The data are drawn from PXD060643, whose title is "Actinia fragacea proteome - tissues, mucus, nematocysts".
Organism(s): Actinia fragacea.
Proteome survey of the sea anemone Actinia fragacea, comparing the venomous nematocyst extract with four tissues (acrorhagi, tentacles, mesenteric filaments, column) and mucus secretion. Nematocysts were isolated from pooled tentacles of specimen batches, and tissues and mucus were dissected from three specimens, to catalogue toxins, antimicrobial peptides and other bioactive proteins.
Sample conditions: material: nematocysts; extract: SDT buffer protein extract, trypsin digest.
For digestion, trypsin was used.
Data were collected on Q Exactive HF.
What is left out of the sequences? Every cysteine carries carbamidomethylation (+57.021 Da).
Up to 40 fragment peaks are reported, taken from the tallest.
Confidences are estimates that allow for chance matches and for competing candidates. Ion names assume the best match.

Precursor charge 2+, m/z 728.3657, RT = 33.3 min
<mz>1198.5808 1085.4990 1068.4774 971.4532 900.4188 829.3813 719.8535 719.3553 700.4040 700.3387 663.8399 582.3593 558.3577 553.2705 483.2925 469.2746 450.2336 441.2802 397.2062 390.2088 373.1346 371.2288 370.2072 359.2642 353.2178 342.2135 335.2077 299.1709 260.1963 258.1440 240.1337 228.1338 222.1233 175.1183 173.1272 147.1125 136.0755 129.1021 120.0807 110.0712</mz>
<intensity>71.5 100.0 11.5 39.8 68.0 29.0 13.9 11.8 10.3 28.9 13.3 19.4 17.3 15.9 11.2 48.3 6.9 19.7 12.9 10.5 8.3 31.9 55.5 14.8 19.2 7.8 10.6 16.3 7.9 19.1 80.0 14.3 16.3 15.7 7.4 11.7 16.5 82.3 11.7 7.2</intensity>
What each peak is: y1 +R = 175.1183, y3 +TN = 390.2088, y4 +Y = 553.2705, y5 +F = 700.3387, y6 +E = 829.3813, y7 +A = 900.4188, y8 +A = 971.4532, y9 +N = 1085.4990, y10 +I = 1198.5808, y11(2+) +K = 663.8399, b2 +EK = 258.1440, b3 +I = 371.2288, y9-NH3 = 1068.4774, b2-H2O = 240.1337, b3-H2O = 353.2178, prec-H2O(2+) = 719.3553, prec-NH3(2+) = 719.8535, internal-IN = 228.1338, internal-INA = 299.1709, internal-INAA = 370.2072, Imm-F = 120.0807, Imm-Y = 136.0755
Best hit: EKINAAEFYTNR [0.99]
Modified residues: none | Calculated monoisotopic mass: 1454.7154 Da | Explained intensity: 68% | Backbone bonds with an ion: 10 of 11 | Protein: Adenylyl cyclase-associated protein 1-like isoform X1 (LOC116295482, A0A6P8HUW0) | Precursor neutral mass: 1454.717 Da